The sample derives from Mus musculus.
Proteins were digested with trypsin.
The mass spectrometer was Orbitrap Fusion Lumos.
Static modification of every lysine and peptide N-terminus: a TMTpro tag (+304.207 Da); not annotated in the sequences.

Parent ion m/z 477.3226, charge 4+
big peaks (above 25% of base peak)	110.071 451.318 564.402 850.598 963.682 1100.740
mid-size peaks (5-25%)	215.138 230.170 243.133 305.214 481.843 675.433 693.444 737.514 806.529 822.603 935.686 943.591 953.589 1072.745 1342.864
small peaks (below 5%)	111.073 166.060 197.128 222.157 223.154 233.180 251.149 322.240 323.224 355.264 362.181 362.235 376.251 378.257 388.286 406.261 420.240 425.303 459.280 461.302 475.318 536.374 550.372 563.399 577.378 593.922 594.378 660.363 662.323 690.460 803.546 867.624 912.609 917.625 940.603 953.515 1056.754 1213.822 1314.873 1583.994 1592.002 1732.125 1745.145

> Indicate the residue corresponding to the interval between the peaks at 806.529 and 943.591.
They sit 137.062 apart, and that matches histidine (H) (residue mass 137.059).

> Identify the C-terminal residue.
Lysine, written K.

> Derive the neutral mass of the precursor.
1905.261 Da [(m/z − 1.00728) × 4].

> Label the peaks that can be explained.
110.071 -> Imm-H, 111.073 -> Imm-H isotope, 215.138 -> internal-LE-CO, 223.154 -> internal-IH-CO, 243.133 -> internal-LE, 251.149 -> internal-IH, 305.214 -> intact tag, 451.318 -> y1, 564.402 -> y2, 675.433 -> y3-H2O, 693.444 -> y3, 737.514 -> b1, 806.529 -> y4, 822.603 -> a2, 850.598 -> b2, 935.686 -> a3, 943.591 -> y5, 963.682 -> b3, 1072.745 -> a4, 1100.740 -> b4, 1213.822 -> b5, 1314.873 -> a6, 1342.864 -> b6

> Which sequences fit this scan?
KLIHLEIK
Match confidence: very high

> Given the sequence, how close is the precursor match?
The mass error is +0.8 ppm, as the calculated m/z is 477.3222.

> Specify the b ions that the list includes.
b1, b2, b3, b4, b5 and b6.